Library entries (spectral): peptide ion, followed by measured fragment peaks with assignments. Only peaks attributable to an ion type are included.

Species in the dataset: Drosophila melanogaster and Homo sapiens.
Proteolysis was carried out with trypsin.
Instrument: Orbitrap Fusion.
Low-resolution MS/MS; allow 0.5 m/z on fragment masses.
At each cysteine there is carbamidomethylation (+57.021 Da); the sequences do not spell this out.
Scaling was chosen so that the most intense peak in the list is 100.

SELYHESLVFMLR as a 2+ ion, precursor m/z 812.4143
[
mz 110.24 i 10 assignment imm. H
mz 136.07 i 35 assignment imm. Y
mz 175.13 i 22 assignment y1+
mz 189.11 i 8 assignment a2+
mz 217.11 i 54 assignment b2+
mz 288.15 i 7 assignment y2+
mz 330.14 i 43 assignment b3+
mz 419.21 i 8 assignment y3+
mz 566.42 i 100 assignment y4+ or y9++
mz 602.21 i 15 assignment a5+
mz 630.24 i 23 assignment b5+
mz 631.23 i 10 assignment b5+ isotope
mz 647.95 i 31 assignment y10++
mz 665.27 i 16 assignment y5+
mz 666.32 i 9 assignment y5+ isotope
mz 704.48 i 25 assignment y11++
mz 759.20 i 13 assignment b6+
mz 760.23 i 7 assignment b6+ isotope
mz 778.45 i 11 assignment y6+
mz 803.57 i 15 assignment precursor-H2O++
mz 865.34 i 55 assignment y7+
mz 866.35 i 33 assignment y7+ isotope
mz 994.38 i 64 assignment y8+
mz 995.37 i 49 assignment y8+ isotope
mz 1131.43 i 48 assignment y9+
mz 1132.40 i 40 assignment y9+ isotope
]
Est. probability: 99%

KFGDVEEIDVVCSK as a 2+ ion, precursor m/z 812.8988
[
mz 119.98 i 8 assignment imm. F
mz 129.04 i 100 assignment y1-H2O+
mz 147.13 i 12 assignment y1+
mz 216.12 i 8 assignment y2-H2O+
mz 234.09 i 36 assignment y2+
mz 248.09 i 9 assignment a2+
mz 276.14 i 14 assignment b2+
mz 376.09 i 8 assignment y3-H2O+
mz 377.06 i 9 assignment y3-NH3+
mz 394.14 i 63 assignment y3+
mz 395.11 i 11 assignment y3+ isotope
mz 448.10 i 12 assignment b4+
mz 493.16 i 29 assignment y4+
mz 519.22 i 9 assignment a5+
mz 547.24 i 10 assignment b5+
mz 566.73 i 9 assignment b10++
mz 592.25 i 30 assignment y5+
mz 593.20 i 10 assignment y5+ isotope
mz 707.23 i 16 assignment y6+
mz 708.20 i 9 assignment y6+ isotope
mz 820.42 i 12 assignment y7+
mz 918.29 i 9 assignment b8+
mz 949.27 i 16 assignment y8+
mz 950.37 i 9 assignment y8+ isotope
mz 1033.41 i 16 assignment b9+
mz 1078.34 i 19 assignment y9+
mz 1079.39 i 14 assignment y9+ isotope
mz 1132.47 i 13 assignment b10+
mz 1133.38 i 11 assignment b10+ isotope
mz 1177.36 i 9 assignment y10+
mz 1231.48 i 9 assignment b11+
]
Est. probability: 99%

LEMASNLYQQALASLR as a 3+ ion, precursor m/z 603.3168
[
mz 136.08 i 100 assignment imm. Y
mz 157.02 i 14 assignment y1-H2O+
mz 175.11 i 30 assignment y1+
mz 215.09 i 44 assignment a2+
mz 243.13 i 29 assignment b2+
mz 375.13 i 27 assignment y3+
mz 446.23 i 75 assignment y4+
mz 447.12 i 18 assignment y4+ isotope
mz 514.18 i 14 assignment b5-H2O+
mz 559.24 i 77 assignment y5+
mz 560.24 i 24 assignment y5+ isotope
mz 630.27 i 84 assignment y6+
mz 631.30 i 26 assignment y6+ isotope
mz 741.24 i 13 assignment b7-H2O+
mz 758.36 i 69 assignment y7+
mz 886.44 i 35 assignment y8+
mz 887.47 i 23 assignment y8+ isotope
]
Est. probability: 99%

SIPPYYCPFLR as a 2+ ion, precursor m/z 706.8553
[
mz 136.10 i 2 assignment imm. Y
mz 173.16 i 6 assignment a2+
mz 175.12 i 3 assignment y1+
mz 201.11 i 2 assignment b2+
mz 532.29 i 5 assignment y4+
mz 533.24 i 1 assignment y4+ isotope
mz 558.38 i 22 assignment y8++ or b5+
mz 606.89 i 100 assignment y9++
mz 692.23 i 5 assignment y5+
mz 855.26 i 9 assignment y6+
mz 856.25 i 3 assignment y6+ isotope
mz 1018.34 i 7 assignment y7+
mz 1019.32 i 3 assignment y7+ isotope
mz 1115.37 i 13 assignment y8+
mz 1116.35 i 8 assignment y8+ isotope
mz 1212.44 i 3 assignment y9+
mz 1213.39 i 2 assignment y9+ isotope
]
Est. probability: 99%

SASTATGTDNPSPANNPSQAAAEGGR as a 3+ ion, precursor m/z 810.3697
[
mz 131.00 i 9 assignment a2+
mz 159.02 i 16 assignment b2+
mz 232.06 i 9 assignment y2+
mz 289.20 i 18 assignment y3+
mz 329.12 i 19 assignment b4-H2O+
mz 380.18 i 10 assignment y8++
mz 400.13 i 13 assignment b5-H2O+ or y4-H2O+
mz 418.15 i 15 assignment y4+ or b5+
mz 472.30 i 31 assignment y10++
mz 489.22 i 31 assignment y5+
mz 501.11 i 14 assignment b6-H2O+
mz 519.04 i 12 assignment b6+
mz 529.21 i 10 assignment y11++
mz 560.23 i 37 assignment y6+
mz 631.21 i 50 assignment y7+
mz 670.37 i 50 assignment y14++
mz 759.22 i 29 assignment y8+
mz 760.32 i 9 assignment y8+ isotope
mz 762.31 i 26 assignment y16++
mz 792.40 i 10 assignment b9+ or b17++
mz 846.30 i 26 assignment y9+
mz 906.30 i 12 assignment b10+
mz 943.34 i 100 assignment y10+
mz 944.36 i 40 assignment y10+ isotope
mz 1057.34 i 18 assignment y11+
mz 1058.20 i 9 assignment y11+ isotope
mz 1072.45 i 11 assignment b12-H2O+
mz 1171.40 i 10 assignment y12+
]
Est. probability: 99%

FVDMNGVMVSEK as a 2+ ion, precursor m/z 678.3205
[
mz 129.12 i 12 assignment y1-H2O+
mz 147.03 i 13 assignment y1+
mz 219.14 i 100 assignment a2+
mz 247.09 i 26 assignment b2+
mz 362.11 i 38 assignment b3+
mz 363.13 i 31 assignment y3+
mz 462.20 i 14 assignment y4+
mz 593.21 i 25 assignment y5+
mz 594.20 i 6 assignment y5+ isotope
mz 669.42 i 7 assignment precursor-H2O++
mz 692.29 i 6 assignment y6+
mz 749.25 i 21 assignment y7+
mz 750.17 i 6 assignment y7+ isotope
mz 863.29 i 24 assignment y8+
mz 864.26 i 9 assignment y8+ isotope
mz 994.26 i 18 assignment y9+
mz 995.30 i 8 assignment y9+ isotope
mz 1109.32 i 61 assignment y10+
mz 1110.32 i 29 assignment y10+ isotope
]
Est. probability: 99%